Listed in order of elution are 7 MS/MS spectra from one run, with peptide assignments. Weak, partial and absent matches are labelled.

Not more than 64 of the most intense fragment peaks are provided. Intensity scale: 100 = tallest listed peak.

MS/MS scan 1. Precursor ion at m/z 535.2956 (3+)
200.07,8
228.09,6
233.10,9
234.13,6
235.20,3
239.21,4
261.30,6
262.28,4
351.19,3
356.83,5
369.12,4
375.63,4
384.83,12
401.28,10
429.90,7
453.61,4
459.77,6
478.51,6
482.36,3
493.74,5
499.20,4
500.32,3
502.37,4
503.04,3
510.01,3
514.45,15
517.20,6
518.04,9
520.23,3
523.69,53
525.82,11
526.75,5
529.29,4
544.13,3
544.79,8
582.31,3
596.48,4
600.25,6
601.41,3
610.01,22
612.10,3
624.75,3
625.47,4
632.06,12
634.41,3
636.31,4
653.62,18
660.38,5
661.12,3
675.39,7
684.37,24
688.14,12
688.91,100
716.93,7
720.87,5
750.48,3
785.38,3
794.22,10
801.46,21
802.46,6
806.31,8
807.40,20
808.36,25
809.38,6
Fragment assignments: 502.37 (y4+), 801.46 (y7+), 401.28 (y7++), 544.79 (y9++), 610.01 (y10++), 653.62 (y11++), 688.91 (y12++), 228.09 (b2+), 517.20 (b5+), 802.46 (y7+ iso1)
Peptide call: QVASMTK(cam)PTTIIEK
How sure: 75%

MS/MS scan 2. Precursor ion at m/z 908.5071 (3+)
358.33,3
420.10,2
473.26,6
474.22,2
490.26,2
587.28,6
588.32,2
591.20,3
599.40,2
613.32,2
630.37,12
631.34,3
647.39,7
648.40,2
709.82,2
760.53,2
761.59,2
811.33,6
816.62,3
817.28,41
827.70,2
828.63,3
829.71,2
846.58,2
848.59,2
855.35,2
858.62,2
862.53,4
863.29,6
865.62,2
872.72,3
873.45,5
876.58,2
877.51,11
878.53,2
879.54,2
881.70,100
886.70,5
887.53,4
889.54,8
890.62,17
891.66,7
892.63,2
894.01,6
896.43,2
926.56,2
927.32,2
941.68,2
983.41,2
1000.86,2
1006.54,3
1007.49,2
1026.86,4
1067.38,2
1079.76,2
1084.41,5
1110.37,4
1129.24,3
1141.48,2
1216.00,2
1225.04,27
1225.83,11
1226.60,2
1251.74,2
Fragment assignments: 828.63 (y7+), 941.68 (y8+), 862.53 (y15++), 1026.86 (y18++), 1225.04 (y22++), 817.28 (y22+++), 890.62 (b16++), 881.70 (b16-H2O++), 829.71 (y7+ iso1)
Peptide call: C(cam)IPALDSLKPANEDQKIGIEIIKR with an M+2 precursor
How sure: 90%
Calculated mass: 2720.4895 Da
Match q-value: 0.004
Species: Mus musculus

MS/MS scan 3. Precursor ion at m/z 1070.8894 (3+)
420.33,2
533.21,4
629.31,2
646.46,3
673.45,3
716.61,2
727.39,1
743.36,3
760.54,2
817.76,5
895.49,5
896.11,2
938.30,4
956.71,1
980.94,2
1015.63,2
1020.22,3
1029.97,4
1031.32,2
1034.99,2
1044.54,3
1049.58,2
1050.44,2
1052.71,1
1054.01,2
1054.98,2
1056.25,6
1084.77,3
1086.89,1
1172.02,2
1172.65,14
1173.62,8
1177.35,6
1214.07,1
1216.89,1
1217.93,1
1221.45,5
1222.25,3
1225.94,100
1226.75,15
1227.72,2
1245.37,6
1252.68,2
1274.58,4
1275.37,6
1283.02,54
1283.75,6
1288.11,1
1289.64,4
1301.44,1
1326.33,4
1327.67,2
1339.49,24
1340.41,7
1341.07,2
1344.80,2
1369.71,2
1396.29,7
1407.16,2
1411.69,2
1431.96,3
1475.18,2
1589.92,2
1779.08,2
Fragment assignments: 673.45 (y6+), 1225.94 (y23++), 1283.02 (y24++), 1339.49 (y25++), 1396.29 (y26++), 1431.96 (y27++), 1475.18 (y28++), 420.33 (b4+), 533.21 (b5+), 646.46 (b6+), 760.54 (b7+), 1020.22 (y19-H2O++), 743.36 (b7-NH3+)
Peptide call: NFSAIINPPQ(deam)AC(cam)ILAIGASEDKLIPADNEK
How sure: 35%
Could also be: NFSAIINPPQAC(cam)ILAIGASEDKLIPADNEK with an M+1 precursor [15%]; NFSAIIN(deam)PPQAC(cam)ILAIGASEDKLIPADNEK [10%]; NFSAIINPPQAC(cam)ILAIGASEDKLIPADN(deam)EK [5%]

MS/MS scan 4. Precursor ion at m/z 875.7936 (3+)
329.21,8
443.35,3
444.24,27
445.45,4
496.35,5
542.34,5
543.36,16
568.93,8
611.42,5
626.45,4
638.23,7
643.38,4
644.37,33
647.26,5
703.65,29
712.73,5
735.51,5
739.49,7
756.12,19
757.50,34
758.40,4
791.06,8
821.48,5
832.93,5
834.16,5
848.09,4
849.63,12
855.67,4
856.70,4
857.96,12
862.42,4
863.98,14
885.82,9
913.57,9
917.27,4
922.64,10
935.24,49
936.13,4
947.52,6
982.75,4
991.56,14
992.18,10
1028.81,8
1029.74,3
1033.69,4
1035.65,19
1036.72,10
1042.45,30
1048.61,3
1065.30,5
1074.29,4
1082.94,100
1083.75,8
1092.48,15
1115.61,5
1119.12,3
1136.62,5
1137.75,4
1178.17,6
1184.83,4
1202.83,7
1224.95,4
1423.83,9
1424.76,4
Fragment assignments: 329.21 (y3+), 444.24 (y4+), 543.36 (y5+), 644.37 (y6+), 757.50 (y7+), 913.57 (y9+), 1115.61 (y11+), 496.35 (b5+), 611.42 (b6+), 821.48 (b8+), 922.64 (b9+), 1035.65 (b10+), 1136.62 (b11+), 568.93 (b11++), 1423.83 (b14+), 756.12 (b15++), 885.82 (b18++), 935.24 (b19++), 991.56 (b20++), 1042.45 (b21++), 626.45 (y6-H2O+), 739.49 (y7-H2O+), 703.65 (b14-H2O++), 848.09 (b17-H2O++), 982.75 (b20-H2O++), 1082.94 (b22-H2O++), 758.40 (y7+ iso1), 1036.72 (b10+ iso1), 1137.75 (b11+ iso1), 1424.76 (b14+ iso1)
Peptide call: IPADVDPLTITSSLSSDGVLTVN(deam)GPR
How sure: 90%
Calculated mass: 2624.3545 Da
Species: Mus musculus

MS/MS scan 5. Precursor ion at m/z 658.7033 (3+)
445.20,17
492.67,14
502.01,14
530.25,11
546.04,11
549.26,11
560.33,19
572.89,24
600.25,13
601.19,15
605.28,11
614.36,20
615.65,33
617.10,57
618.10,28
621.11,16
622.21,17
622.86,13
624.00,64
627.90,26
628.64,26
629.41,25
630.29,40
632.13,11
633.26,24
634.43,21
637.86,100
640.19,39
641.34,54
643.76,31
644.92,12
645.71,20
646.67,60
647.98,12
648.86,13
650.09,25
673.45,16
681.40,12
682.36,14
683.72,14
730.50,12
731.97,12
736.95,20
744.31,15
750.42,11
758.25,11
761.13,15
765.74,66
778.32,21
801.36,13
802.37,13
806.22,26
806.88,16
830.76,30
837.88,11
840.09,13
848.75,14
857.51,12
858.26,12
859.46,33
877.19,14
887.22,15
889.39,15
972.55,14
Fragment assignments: nothing assigned
Peptide call: no confident match

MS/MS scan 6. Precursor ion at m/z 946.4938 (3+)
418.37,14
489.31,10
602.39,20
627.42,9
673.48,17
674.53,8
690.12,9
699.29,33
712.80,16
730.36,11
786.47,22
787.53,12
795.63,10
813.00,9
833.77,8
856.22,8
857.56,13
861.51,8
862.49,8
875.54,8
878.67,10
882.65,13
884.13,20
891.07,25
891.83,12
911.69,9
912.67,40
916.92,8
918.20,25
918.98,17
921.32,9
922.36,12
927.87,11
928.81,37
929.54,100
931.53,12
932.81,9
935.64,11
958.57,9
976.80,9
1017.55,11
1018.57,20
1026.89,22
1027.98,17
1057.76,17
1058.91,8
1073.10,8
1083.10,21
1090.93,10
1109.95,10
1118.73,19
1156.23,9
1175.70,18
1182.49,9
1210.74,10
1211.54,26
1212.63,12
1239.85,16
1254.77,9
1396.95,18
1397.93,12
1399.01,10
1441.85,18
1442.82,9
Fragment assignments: 418.37 (y4+), 489.31 (y5+), 602.39 (y6+), 673.48 (y7+), 786.47 (y8+), 857.56 (y9+), 958.57 (y10+), 1057.76 (y11+), 1396.95 (y14+), 699.29 (y14++), 627.42 (b11++), 891.07 (b16++), 1026.89 (b19++), 1083.10 (b20++), 1118.73 (b21++), 1210.74 (b23++), 931.53 (b17-H2O++), 1017.55 (b19-H2O++), 674.53 (y7+ iso1), 787.53 (y8+ iso1), 1058.91 (y11+ iso1), 1397.93 (y14+ iso1)
Peptide call: NDANPETH(cam)AFVTSPEIVTALAIAGTLK
How sure: 15%
Could also be: (cam)-NDANPETHAFVTSPEIVTALAIAGTLK [10%]; NDANPE(cam)THAFVTSPEIVTALAIAGTLK [5%]

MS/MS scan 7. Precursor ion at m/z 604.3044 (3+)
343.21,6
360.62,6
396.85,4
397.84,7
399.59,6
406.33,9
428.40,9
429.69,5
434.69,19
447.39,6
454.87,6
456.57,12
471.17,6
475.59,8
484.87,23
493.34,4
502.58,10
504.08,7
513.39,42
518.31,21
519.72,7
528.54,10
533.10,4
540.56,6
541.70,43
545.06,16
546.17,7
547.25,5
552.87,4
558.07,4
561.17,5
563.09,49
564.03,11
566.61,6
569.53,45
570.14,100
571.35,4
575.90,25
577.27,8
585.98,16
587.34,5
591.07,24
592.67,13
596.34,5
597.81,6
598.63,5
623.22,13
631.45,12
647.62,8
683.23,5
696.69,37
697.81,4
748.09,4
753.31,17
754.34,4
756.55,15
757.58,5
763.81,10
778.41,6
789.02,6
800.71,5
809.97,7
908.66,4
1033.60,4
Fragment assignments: 447.39 (y5+), 518.31 (y6+), 631.45 (y7+), 778.41 (y8+), 528.54 (y10++), 343.21 (b3+), 471.17 (b4+), 756.55 (b6+), 1033.60 (b8+), 591.07 (b9++), 647.62 (b10++), 757.58 (b6+ iso1)
Peptide call: DINQE(cam)VYNFLATAGAK
How sure: 20%
Could also be: (cam)-DINQEVYNFLATAGAK [15%]

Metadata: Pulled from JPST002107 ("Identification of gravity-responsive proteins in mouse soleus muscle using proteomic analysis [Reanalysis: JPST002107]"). The sample comes from Mus musculus. Cleavage enzyme: trypsin. The peptide ions were fragmented by CID; the mass spectrometer was LTQ Orbitrap Elite. Fragment tolerance: 0.5 m/z.